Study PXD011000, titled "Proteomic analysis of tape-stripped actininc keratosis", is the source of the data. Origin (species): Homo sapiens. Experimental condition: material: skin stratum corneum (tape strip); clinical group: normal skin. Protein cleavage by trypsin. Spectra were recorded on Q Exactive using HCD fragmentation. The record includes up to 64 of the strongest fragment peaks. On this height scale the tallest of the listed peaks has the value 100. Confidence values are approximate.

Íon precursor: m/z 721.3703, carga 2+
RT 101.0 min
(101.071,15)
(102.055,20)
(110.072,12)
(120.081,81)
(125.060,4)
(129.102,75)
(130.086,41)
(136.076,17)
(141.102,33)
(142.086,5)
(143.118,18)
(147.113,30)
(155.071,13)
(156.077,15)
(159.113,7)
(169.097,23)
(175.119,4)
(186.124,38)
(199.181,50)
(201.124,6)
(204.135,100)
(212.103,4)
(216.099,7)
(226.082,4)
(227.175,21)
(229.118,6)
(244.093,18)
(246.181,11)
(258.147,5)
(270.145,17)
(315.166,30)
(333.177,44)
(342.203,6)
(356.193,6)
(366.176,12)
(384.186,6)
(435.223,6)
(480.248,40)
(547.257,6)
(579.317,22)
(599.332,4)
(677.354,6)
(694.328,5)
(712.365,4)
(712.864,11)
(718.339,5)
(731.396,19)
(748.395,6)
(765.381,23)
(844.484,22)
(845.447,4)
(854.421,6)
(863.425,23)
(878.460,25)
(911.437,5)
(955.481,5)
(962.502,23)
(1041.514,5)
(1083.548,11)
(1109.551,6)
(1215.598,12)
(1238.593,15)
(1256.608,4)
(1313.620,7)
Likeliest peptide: KGTNYLADVFE[+57.0215]K
Estimated confidence: likely, 75%
Other candidates: something else (unlikely, 25%)
Measured neutral mass: 1440.726 Da
Matched peaks:
imm F	120.081
y1-H2O	129.102
y2	333.177
y1-NH3	130.086
y3	480.248
b2	186.124
y1	147.113
y2-H2O	315.166
y7	878.460
b9	962.502
b8	863.425
b2-NH3	169.097
y6	765.381
y4	579.317
imm Y	136.076
b3-NH3	270.145
y10-H2O	1238.593
precursor-NH3²⁺	712.864
y11	1313.620
int TN	216.099
b4-NH3	384.186
b7	748.395
b6	677.354
b10	1109.551
b5-NH3	547.257
y5	694.328
y8	1041.514
precursor-H2O²⁺	712.365
y10	1256.608